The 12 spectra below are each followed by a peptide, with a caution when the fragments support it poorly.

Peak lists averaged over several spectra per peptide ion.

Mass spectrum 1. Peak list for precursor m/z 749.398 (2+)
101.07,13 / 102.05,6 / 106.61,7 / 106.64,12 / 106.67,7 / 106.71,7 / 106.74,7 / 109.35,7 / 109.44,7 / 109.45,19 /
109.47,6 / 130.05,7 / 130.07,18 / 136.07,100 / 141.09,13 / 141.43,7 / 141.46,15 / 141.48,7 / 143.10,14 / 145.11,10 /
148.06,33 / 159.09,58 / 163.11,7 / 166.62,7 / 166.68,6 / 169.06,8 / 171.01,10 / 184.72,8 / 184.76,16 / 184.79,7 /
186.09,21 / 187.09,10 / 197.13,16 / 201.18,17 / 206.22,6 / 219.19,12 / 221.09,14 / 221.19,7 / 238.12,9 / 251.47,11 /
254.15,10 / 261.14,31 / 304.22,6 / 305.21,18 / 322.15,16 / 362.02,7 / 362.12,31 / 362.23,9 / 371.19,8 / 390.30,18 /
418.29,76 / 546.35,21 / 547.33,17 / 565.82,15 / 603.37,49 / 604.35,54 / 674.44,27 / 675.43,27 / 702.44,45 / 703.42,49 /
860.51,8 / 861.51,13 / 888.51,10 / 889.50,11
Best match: [iTRAQ8plex]-IQ[Deamidated]GVWYGQIE
Probability correct: 0.45
Competing matches: [iTRAQ8plex]-IQ[Deamidated]GVWYGQLE (prob. 0.45); [iTRAQ8plex]-IQGVWYGQ[Deamidated]IE (prob. 0.10)
Assignments (top candidate):
101.07,13 immonium Q / 102.05,6 immonium E / 106.61,7 unknown / 106.64,12 unknown / 106.67,7 unknown / 106.71,7 unknown / 106.74,7 unknown / 109.35,7 unknown / 109.44,7 unknown / 109.45,19 unknown /
109.47,6 unknown / 130.05,7 y(1)-H2O / 130.07,18 unknown / 136.07,100 immonium Y / 141.09,13 unknown / 141.43,7 unknown / 141.46,15 unknown / 141.48,7 unknown / 143.10,14 unknown / 145.11,10 unknown /
148.06,33 y(1) / 159.09,58 immonium W / 163.11,7 unknown / 166.62,7 unknown / 166.68,6 unknown / 169.06,8 unknown / 171.01,10 unknown / 184.72,8 unknown / 184.76,16 unknown / 184.79,7 unknown /
186.09,21 int. GQ / 187.09,10 unknown / 197.13,16 unknown / 201.18,17 unknown / 206.22,6 unknown / 219.19,12 unknown / 221.09,14 int. YG / 221.19,7 unknown / 238.12,9 unknown / 251.47,11 unknown /
254.15,10 unknown / 261.14,31 y(2) / 304.22,6 unknown / 305.21,18 tag ion / 322.15,16 unknown / 362.02,7 unknown / 362.12,31 unknown / 362.23,9 unknown / 371.19,8 y(3)-H2O / 390.30,18 a(1) /
418.29,76 b(1) / 546.35,21 unknown / 547.33,17 b(2) / 565.82,15 unknown / 603.37,49 unknown / 604.35,54 b(3) / 674.44,27 unknown / 675.43,27 a(4) / 702.44,45 unknown / 703.42,49 b(4) /
860.51,8 unknown / 861.51,13 a(5) / 888.51,10 unknown / 889.50,11 b(5)

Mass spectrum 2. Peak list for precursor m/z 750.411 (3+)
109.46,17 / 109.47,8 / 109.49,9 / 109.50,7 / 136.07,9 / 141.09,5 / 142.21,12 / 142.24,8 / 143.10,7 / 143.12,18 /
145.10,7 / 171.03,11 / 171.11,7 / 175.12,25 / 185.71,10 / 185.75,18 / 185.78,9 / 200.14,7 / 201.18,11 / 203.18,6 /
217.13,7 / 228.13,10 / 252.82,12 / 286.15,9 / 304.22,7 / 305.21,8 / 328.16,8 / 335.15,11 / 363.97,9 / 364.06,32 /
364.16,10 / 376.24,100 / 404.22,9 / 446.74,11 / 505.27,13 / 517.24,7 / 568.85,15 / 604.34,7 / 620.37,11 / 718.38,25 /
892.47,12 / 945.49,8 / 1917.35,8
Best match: [iTRAQ8plex]-APFTNGLGLENINVTTQR
Probability correct: 0.99
Protein: Dihydrolipoyl dehydrogenase 2, chloroplastic (LPD2, F4JLP5)
Assignments:
109.46,17 unknown / 109.47,8 unknown / 109.49,9 unknown / 109.50,7 unknown / 136.07,9 unknown / 141.09,5 unknown / 142.21,12 unknown / 142.24,8 unknown / 143.10,7 unknown / 143.12,18 unknown /
145.10,7 unknown / 171.03,11 unknown / 171.11,7 unknown / 175.12,25 y(1) / 185.71,10 unknown / 185.75,18 unknown / 185.78,9 unknown / 200.14,7 unknown / 201.18,11 unknown / 203.18,6 unknown /
217.13,7 unknown / 228.13,10 int. GLG / 252.82,12 unknown / 286.15,9 y(2)-NH3 / 304.22,7 unknown / 305.21,8 tag ion / 328.16,8 unknown / 335.15,11 unknown / 363.97,9 unknown / 364.06,32 unknown /
364.16,10 unknown / 376.24,100 b(1) / 404.22,9 y(3) / 446.74,11 unknown / 505.27,13 y(4) / 517.24,7 int. PFTNG / 568.85,15 unknown / 604.34,7 y(5) / 620.37,11 b(3) / 718.38,25 y(6) /
892.47,12 b(6) / 945.49,8 y(8) / 1917.35,8 unknown

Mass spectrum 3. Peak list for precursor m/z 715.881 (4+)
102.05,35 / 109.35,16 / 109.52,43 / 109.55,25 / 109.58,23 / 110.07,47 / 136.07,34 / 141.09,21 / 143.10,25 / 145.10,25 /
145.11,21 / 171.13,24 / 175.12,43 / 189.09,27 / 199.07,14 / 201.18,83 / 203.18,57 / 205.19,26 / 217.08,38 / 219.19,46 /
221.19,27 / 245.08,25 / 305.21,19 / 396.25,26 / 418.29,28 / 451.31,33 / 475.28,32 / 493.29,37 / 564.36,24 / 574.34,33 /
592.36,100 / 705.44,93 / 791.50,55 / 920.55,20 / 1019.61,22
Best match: [iTRAQ8plex]-TSVLVSEEDEEATFVEPSK[iTRAQ8plex]R
Probability correct: 0.90
Protein: Fructose-1,6-bisphosphatase, cytosolic (CYFBP, Q9MA79)
Assignments:
102.05,35 immonium E / 109.35,16 unknown / 109.52,43 unknown / 109.55,25 unknown / 109.58,23 unknown / 110.07,47 unknown / 136.07,34 unknown / 141.09,21 unknown / 143.10,25 unknown / 145.10,25 unknown /
145.11,21 unknown / 171.13,24 unknown / 175.12,43 y(1) / 189.09,27 unknown / 199.07,14 unknown / 201.18,83 unknown / 203.18,57 unknown / 205.19,26 unknown / 217.08,38 unknown / 219.19,46 unknown /
221.19,27 unknown / 245.08,25 unknown / 305.21,19 tag ion / 396.25,26 y(4)++ / 418.29,28 unknown / 451.31,33 unknown / 475.28,32 b(2)-H2O / 493.29,37 b(2) / 564.36,24 a(3) / 574.34,33 b(3)-H2O /
592.36,100 b(3) / 705.44,93 b(4) / 791.50,55 y(4) / 920.55,20 unknown / 1019.61,22 y(6)

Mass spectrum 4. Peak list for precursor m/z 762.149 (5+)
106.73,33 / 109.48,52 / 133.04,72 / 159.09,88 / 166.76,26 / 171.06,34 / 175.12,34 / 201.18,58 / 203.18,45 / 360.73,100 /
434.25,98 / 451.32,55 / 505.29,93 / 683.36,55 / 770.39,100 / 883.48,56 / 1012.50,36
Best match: [iTRAQ8plex]-EAQETC[Carbamidomethyl]AGDPVSGEC[Carbamidomethyl]VAAWDEVEELSAAASHAR
Probability correct: 0.60
Competing matches: none of these (prob. 0.40)
Assignments:
106.73,33 unknown / 109.48,52 unknown / 133.04,72 immonium C(cam) / 159.09,88 immonium W / 166.76,26 unknown / 171.06,34 unknown / 175.12,34 y(1) / 201.18,58 unknown / 203.18,45 unknown / 360.73,100 unknown /
434.25,98 b(1) / 451.32,55 unknown / 505.29,93 b(2) / 683.36,55 y(7) / 770.39,100 y(8) / 883.48,56 y(9) / 1012.50,36 y(10)

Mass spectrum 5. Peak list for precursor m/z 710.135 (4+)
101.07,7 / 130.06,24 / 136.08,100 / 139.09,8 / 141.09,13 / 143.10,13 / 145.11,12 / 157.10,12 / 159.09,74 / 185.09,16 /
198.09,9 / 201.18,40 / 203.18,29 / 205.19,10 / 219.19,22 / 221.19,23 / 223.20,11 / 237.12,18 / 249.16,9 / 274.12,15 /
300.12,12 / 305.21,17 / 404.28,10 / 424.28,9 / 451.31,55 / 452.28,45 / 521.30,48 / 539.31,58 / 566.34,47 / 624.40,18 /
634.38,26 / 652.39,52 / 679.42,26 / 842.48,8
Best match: [iTRAQ8plex]-FSLPSDNTQSWLLTTYLDK[iTRAQ8plex]
Probability correct: 0.90
Protein: Probable plastid-lipid-associated protein 1, chloroplastic (PAP1, O81439)
Assignments:
101.07,7 immonium Q / 130.06,24 unknown / 136.08,100 immonium Y / 139.09,8 unknown / 141.09,13 unknown / 143.10,13 unknown / 145.11,12 unknown / 157.10,12 int. PS-CO / 159.09,74 immonium W / 185.09,16 int. PS /
198.09,9 unknown / 201.18,40 unknown / 203.18,29 unknown / 205.19,10 unknown / 219.19,22 unknown / 221.19,23 unknown / 223.20,11 unknown / 237.12,18 unknown / 249.16,9 unknown / 274.12,15 int. SW /
300.12,12 int. PSD / 305.21,17 tag ion / 404.28,10 unknown / 424.28,9 a(1) / 451.31,55 y(1) / 452.28,45 b(1) / 521.30,48 b(2)-H2O / 539.31,58 b(2) / 566.34,47 y(2) / 624.40,18 a(3) /
634.38,26 b(3)-H2O / 652.39,52 b(3) / 679.42,26 y(3) / 842.48,8 y(4)

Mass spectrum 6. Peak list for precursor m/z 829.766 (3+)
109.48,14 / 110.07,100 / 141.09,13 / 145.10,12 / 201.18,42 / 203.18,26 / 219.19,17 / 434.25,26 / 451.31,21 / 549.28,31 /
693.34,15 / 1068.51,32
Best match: [iTRAQ8plex]-EN[Deamidated]GSLFDVAHMC[Carbamidomethyl]GLSLK[iTRAQ8plex]
Probability correct: 0.90
Protein: Aminomethyltransferase, mitochondrial (GDCST, O65396)
Assignments:
109.48,14 unknown / 110.07,100 immonium H / 141.09,13 unknown / 145.10,12 unknown / 201.18,42 unknown / 203.18,26 unknown / 219.19,17 unknown / 434.25,26 b(1) / 451.31,21 y(1) / 549.28,31 b(2) /
693.34,15 b(4) / 1068.51,32 b(7)

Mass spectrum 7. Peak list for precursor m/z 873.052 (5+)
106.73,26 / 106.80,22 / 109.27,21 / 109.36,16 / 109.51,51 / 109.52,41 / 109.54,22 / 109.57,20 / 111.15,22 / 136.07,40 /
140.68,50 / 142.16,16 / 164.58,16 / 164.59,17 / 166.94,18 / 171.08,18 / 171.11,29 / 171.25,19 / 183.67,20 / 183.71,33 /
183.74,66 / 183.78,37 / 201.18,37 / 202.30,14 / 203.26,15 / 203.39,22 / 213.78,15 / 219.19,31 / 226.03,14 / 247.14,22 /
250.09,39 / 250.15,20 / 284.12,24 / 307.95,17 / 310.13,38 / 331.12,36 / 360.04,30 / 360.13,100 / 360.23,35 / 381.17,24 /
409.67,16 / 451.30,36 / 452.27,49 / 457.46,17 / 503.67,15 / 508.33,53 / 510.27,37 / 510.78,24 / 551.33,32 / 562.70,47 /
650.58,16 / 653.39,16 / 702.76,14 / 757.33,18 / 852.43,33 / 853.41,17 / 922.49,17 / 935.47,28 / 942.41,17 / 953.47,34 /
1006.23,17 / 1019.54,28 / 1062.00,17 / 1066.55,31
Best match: [iTRAQ8plex]-FVEGDTITGGDLYATVFENTLM[Oxidation]NHLVALPPDAMGK[iTRAQ8plex]
Probability correct: 0.90
Protein: V-type proton ATPase catalytic subunit A (VHA-A, O23654)
Assignments:
106.73,26 unknown / 106.80,22 unknown / 109.27,21 unknown / 109.36,16 unknown / 109.51,51 unknown / 109.52,41 unknown / 109.54,22 unknown / 109.57,20 unknown / 111.15,22 unknown / 136.07,40 immonium Y /
140.68,50 unknown / 142.16,16 unknown / 164.58,16 unknown / 164.59,17 unknown / 166.94,18 unknown / 171.08,18 unknown / 171.11,29 unknown / 171.25,19 unknown / 183.67,20 unknown / 183.71,33 unknown /
183.74,66 unknown / 183.78,37 unknown / 201.18,37 unknown / 202.30,14 unknown / 203.26,15 unknown / 203.39,22 unknown / 213.78,15 unknown / 219.19,31 unknown / 226.03,14 unknown / 247.14,22 unknown /
250.09,39 unknown / 250.15,20 unknown / 284.12,24 int. PDA / 307.95,17 unknown / 310.13,38 int. PPD / 331.12,36 int. TGGD / 360.04,30 unknown / 360.13,100 unknown / 360.23,35 unknown / 381.17,24 int. PPDA /
409.67,16 unknown / 451.30,36 y(1) / 452.27,49 b(1) / 457.46,17 unknown / 503.67,15 unknown / 508.33,53 y(2) / 510.27,37 y(7)++ / 510.78,24 unknown / 551.33,32 b(2) / 562.70,47 unknown /
650.58,16 unknown / 653.39,16 unknown / 702.76,14 unknown / 757.33,18 unknown / 852.43,33 b(5) / 853.41,17 unknown / 922.49,17 y(6) / 935.47,28 b(6)-H2O / 942.41,17 unknown / 953.47,34 b(6) /
1006.23,17 unknown / 1019.54,28 y(7) / 1062.00,17 unknown / 1066.55,31 b(7)

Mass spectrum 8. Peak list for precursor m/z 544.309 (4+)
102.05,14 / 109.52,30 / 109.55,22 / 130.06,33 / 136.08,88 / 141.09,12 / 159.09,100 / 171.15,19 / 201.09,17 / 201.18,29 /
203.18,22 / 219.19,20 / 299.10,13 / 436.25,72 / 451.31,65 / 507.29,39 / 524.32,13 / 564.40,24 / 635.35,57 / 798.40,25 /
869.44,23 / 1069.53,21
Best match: [iTRAQ8plex]-MAQYAAELWELLK[iTRAQ8plex]
Probability correct: 0.99
Protein: Ferredoxin--NADP reductase, leaf isozyme 2, chloroplastic (LFNR2, Q8W493)
Assignments:
102.05,14 immonium E / 109.52,30 unknown / 109.55,22 unknown / 130.06,33 unknown / 136.08,88 immonium Y / 141.09,12 unknown / 159.09,100 immonium W / 171.15,19 unknown / 201.09,17 int. AE / 201.18,29 unknown /
203.18,22 unknown / 219.19,20 unknown / 299.10,13 unknown / 436.25,72 b(1) / 451.31,65 y(1) / 507.29,39 b(2) / 524.32,13 unknown / 564.40,24 y(2) / 635.35,57 b(3) / 798.40,25 b(4) /
869.44,23 b(5) / 1069.53,21 b(7)

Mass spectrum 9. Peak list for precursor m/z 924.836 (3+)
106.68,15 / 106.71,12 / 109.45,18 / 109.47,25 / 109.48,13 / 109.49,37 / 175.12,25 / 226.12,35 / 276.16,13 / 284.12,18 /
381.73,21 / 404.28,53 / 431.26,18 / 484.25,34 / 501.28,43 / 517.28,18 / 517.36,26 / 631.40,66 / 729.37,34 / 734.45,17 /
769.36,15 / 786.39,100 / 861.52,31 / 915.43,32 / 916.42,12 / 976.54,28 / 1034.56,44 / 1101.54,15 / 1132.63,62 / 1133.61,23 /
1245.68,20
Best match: [iTRAQ8plex]-VLNMVDGVLLVVDSVEGPMPQTR
Probability correct: 0.99
Protein: Putative elongation factor TypA-like SVR3, chloroplastic (SVR3, F4K410)
Assignments:
106.68,15 unknown / 106.71,12 unknown / 109.45,18 unknown / 109.47,25 unknown / 109.48,13 unknown / 109.49,37 unknown / 175.12,25 y(1) / 226.12,35 int. PQ / 276.16,13 y(2) / 284.12,18 int. EGP /
381.73,21 unknown / 404.28,53 b(1) / 431.26,18 unknown / 484.25,34 y(4)-NH3 / 501.28,43 y(4) / 517.28,18 unknown / 517.36,26 b(2) / 631.40,66 b(3) / 729.37,34 y(6) / 734.45,17 unknown /
769.36,15 y(7)-NH3 / 786.39,100 y(7) / 861.52,31 b(5) / 915.43,32 y(8) / 916.42,12 y(8) isotope / 976.54,28 b(6) / 1034.56,44 unknown / 1101.54,15 y(10) / 1132.63,62 b(8) / 1133.61,23 b(8) isotope /
1245.68,20 b(9)

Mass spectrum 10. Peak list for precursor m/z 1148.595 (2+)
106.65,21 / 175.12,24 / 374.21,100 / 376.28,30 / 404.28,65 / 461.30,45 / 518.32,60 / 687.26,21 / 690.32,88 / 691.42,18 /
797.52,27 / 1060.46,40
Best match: [iTRAQ8plex]-VGGPPLPSGGLPGTDNSDQAR
Probability correct: 0.90
Protein: Oxygen-evolving enhancer protein 3-2, chloroplastic (PSBQ2, Q41932)
Assignments:
106.65,21 unknown / 175.12,24 y(1) / 374.21,100 y(3) / 376.28,30 a(1) / 404.28,65 b(1) / 461.30,45 b(2) / 518.32,60 b(3) / 687.26,21 unknown / 690.32,88 y(6) / 691.42,18 unknown /
797.52,27 unknown / 1060.46,40 y(10)

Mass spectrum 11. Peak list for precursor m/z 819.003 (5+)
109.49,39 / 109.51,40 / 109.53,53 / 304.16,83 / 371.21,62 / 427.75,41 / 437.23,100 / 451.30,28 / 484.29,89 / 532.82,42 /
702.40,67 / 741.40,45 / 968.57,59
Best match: [iTRAQ8plex]-GLHEILPPIEVVVGSISNADPAC[Carbamidomethyl]PDEWEDDLDER
Probability correct: 0.60
Competing matches: none of these (prob. 0.40)
Assignments:
109.49,39 unknown / 109.51,40 unknown / 109.53,53 unknown / 304.16,83 y(2) / 371.21,62 b(4)++ / 427.75,41 b(5)++ / 437.23,100 int. PPIE / 451.30,28 unknown / 484.29,89 b(6)++ / 532.82,42 b(7)++ /
702.40,67 b(10)++ / 741.40,45 b(4) / 968.57,59 unknown

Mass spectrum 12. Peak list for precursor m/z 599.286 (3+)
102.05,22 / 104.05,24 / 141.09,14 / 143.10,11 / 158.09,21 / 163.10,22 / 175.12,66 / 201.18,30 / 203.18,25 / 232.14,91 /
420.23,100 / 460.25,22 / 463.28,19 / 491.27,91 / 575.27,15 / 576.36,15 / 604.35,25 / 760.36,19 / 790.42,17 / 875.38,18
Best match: [iTRAQ8plex]-DAIEGMN[Deamidated]GQDLDGR
Probability correct: 0.98
Protein: Glycine-rich RNA-binding protein 7 (RBG7, Q03250)
Assignments:
102.05,22 immonium E / 104.05,24 immonium M / 141.09,14 unknown / 143.10,11 unknown / 158.09,21 y(1)-NH3 / 163.10,22 unknown / 175.12,66 y(1) / 201.18,30 unknown / 203.18,25 unknown / 232.14,91 y(2) /
420.23,100 b(1) / 460.25,22 y(4) / 463.28,19 a(2) / 491.27,91 b(2) / 575.27,15 y(5) / 576.36,15 a(3) / 604.35,25 b(3) / 760.36,19 y(7) / 790.42,17 b(5) / 875.38,18 y(8)

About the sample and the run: This one is from Arabidopsis thaliana. The method of fragmentation was HCD.